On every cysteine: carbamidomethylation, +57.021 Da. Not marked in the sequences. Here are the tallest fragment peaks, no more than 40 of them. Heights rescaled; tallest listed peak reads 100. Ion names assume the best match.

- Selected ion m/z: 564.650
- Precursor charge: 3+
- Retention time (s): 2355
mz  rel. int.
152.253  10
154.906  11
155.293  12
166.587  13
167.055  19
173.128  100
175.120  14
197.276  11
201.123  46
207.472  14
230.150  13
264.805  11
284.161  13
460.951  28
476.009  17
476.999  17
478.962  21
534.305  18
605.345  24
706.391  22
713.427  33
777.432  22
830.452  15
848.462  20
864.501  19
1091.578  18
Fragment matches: [(173.128, "a2"), (175.120, "y1"), (201.123, "b2"), (534.305, "y4"), (605.345, "y5"), (706.391, "y6"), (713.427, "y7-CH4SO"), (777.432, "y7"), (830.452, "y8-H2O"), (848.462, "y8"), (1091.578, "y11")]
Shortlist:
1. TVLSTVGSVAATAM[Oxidation]LVR	very high
PTMs: oxidation on M14
Formula: C72H130N20O24S
Theoretical neutral mass: 1690.9288 Da
Matched intensity: 59%
Bonds covered: 8 of 16
Neutral mass: 1690.928 Da
Stretches of unproven order: T1-V2, L3-V6, G7-V9, M14-V16

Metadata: The sample under study is from Nicotiana benthamiana. Sample conditions: material: leaf; treatment: biotin labelling; extract: streptavidin enrichment of biotinylated proteins. The digest was prepared with trypsin. Recorded with HCD fragmentation (instrument: Q Exactive).